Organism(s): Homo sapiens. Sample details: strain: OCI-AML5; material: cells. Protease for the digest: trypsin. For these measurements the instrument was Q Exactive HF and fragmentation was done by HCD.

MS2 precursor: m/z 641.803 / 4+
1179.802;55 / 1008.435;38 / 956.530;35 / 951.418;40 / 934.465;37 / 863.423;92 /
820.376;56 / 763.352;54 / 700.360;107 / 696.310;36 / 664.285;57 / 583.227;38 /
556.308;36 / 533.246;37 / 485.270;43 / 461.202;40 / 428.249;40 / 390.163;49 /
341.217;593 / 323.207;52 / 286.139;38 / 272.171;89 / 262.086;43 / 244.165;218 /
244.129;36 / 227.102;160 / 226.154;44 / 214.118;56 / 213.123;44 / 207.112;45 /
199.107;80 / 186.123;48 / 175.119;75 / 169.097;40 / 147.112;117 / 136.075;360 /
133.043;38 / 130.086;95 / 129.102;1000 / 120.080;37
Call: [+57.0215]-VGEVC[+57.0215]HITC[+57.0215]KPEYAYGSAGSPPK (0.20) / VGEVC[+57.0215]H[+57.0215]ITC[+57.0215]KPEYAYGSAGSPPK (0.10)
The site of the modification is ambiguous.
Peak identities, taking the likeliest candidate:
129.102	a1
130.086	y1-NH3
133.043	Imm-C(cam)
136.075	Imm-Y
147.112	y1
186.123	a2
199.107	int PE-CO
214.118	b2
226.154	y2-H2O
227.102	int PE
244.165	y2
262.086	int TC[+57.0215]
286.139	int GEV
323.207	y3-H2O
341.217	y3
390.163	int PEY
428.249	y4
461.202	int PEYA
485.270	y5
556.308	y6
700.360	y8
863.423	y9
934.465	y10